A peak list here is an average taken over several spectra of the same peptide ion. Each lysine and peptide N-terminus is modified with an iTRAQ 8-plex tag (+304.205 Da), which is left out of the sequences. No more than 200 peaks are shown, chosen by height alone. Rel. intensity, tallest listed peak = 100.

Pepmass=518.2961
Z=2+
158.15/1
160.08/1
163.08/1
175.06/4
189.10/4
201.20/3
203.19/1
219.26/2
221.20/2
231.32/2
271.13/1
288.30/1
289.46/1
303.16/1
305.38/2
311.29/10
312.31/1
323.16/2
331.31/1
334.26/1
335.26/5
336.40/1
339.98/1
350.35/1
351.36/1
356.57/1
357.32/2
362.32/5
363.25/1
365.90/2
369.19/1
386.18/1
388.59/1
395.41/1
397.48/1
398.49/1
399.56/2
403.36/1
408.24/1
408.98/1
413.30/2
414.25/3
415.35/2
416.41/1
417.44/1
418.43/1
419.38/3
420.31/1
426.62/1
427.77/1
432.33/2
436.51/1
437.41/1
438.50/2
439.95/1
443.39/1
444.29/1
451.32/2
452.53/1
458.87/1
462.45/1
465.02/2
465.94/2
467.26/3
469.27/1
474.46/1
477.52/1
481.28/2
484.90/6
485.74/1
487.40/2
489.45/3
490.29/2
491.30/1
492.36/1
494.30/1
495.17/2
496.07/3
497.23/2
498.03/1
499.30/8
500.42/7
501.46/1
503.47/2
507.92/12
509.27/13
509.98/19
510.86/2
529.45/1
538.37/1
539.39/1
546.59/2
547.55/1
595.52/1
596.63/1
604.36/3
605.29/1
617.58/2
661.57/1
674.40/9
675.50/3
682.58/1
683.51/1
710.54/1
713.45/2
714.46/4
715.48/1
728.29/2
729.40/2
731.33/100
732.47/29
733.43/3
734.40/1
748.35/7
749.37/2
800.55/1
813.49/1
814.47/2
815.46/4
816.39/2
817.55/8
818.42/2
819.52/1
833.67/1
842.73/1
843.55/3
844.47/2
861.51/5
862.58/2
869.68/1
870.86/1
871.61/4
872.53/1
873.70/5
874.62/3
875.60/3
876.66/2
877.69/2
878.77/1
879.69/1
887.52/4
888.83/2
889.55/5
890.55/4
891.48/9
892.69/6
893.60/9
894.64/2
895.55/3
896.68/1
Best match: GGANGSIR, probability 65% or GGANGSLR, probability 30%
The sequence fits with Ile and with Leu.
Ions assigned, taking the likeliest candidate: 175.06 [y1]; 362.32 [b1]; 363.25 [b1 13C]; 414.25 [y4-H2O]; 419.38 [b2]; 432.33 [y4]; 509.27 [prec-H2O++]; 604.36 [b4]; 605.29 [b4 13C]; 674.40 [y7]; 675.50 [y7 13C]; 731.33 [b6-NH3]; 732.47 [b6-NH3 13C]; 748.35 [b6]; 749.37 [b6 13C]; 843.55 [b7-H2O]; 844.47 [b7-H2O 13C]; 861.51 [b7]; 862.58 [b7 13C]

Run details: Species: Arabidopsis thaliana. Dissociation method: CID. The fragment scans are low resolution (about ±0.5 m/z).